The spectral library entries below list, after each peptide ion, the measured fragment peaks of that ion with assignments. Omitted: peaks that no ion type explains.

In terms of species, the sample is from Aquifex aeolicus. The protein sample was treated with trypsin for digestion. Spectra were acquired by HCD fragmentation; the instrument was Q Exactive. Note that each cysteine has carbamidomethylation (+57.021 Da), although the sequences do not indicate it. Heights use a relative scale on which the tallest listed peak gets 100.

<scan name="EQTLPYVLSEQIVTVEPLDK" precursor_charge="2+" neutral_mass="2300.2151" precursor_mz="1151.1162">
<mzs>187.14 215.14 233.13 240.10 258.11 261.12 262.14 326.17 341.15 359.16 360.19 371.19 454.23 472.28 560.31 583.31 601.32 689.35 714.34 801.43 813.41 831.43 900.50 915.50 926.50 927.49 1013.59 1031.54 1141.64 1270.69 1340.70 1357.72 1470.81 1569.88 1732.94 1829.99 1943.07 2044.10</mzs>
<intensities>3 4 10 21 25 18 7 6 83 45 19 5 26 46 4 16 25 3 5 29 10 5 23 10 5 4 11 4 12 10 6 37 42 16 7 100 4 4</intensities>
<assignment>"internal TL-CO" "internal TL" "internal PY-CO" "b2-H2O" "b2" "internal PY" "y2" "internal VEP" "b3-H2O" "b3" "internal PYV" "internal EQI" "b4-H2O" "y4" "internal PYVLS" "y5-H2O" "y5" "internal PYVLSE" "b6-H2O" "y7" "b7-H2O" "b7" "y8" "y16++" "b8-H2O" "b8-NH3" "y9" "b9" "y10" "y11" "y12-NH3" "y12" "y13" "y14" "y15" "y16" "y17" "y18"</assignment>
</scan>
Conf.: 0.99

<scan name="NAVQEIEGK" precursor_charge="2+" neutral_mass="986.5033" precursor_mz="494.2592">
<mzs>158.09 186.09 204.13 268.13 285.16 315.17 333.18 357.18 371.19 401.72 446.26 500.23 557.30 575.31 685.35 686.34 703.36 802.43 873.47</mzs>
<intensities>100 86 40 15 49 56 34 20 11 8 26 8 13 45 26 67 82 92 14</intensities>
<assignment>"a2" "b2" "y2" "b3-NH3" "b3" "y3-H2O" "y3" "internal VQE" "internal QEI" "y7++" "y4" "internal QEIE" "y5-H2O" "y5" "y6-H2O" "y6-NH3" "y6" "y7" "y8"</assignment>
</scan>
Conf.: 0.99

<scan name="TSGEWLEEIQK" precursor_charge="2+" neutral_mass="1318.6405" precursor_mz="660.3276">
<mzs>159.09 161.09 171.08 189.09 228.10 246.11 258.14 274.10 275.17 347.16 357.14 375.15 388.26 517.30 646.34 759.42 945.51 1131.57 1218.59</mzs>
<intensities>27 78 15 58 44 25 30 18 32 22 20 21 29 28 93 87 100 81 27</intensities>
<assignment>"immonium W" "a2" "b2-H2O" "b2" "b3-H2O" "b3" "y2-NH3" "internal SGE" "y2" "a4" "b4-H2O" "b4" "y3" "y4" "y5" "y6" "y7" "y9" "y10"</assignment>
</scan>
Conf.: 0.99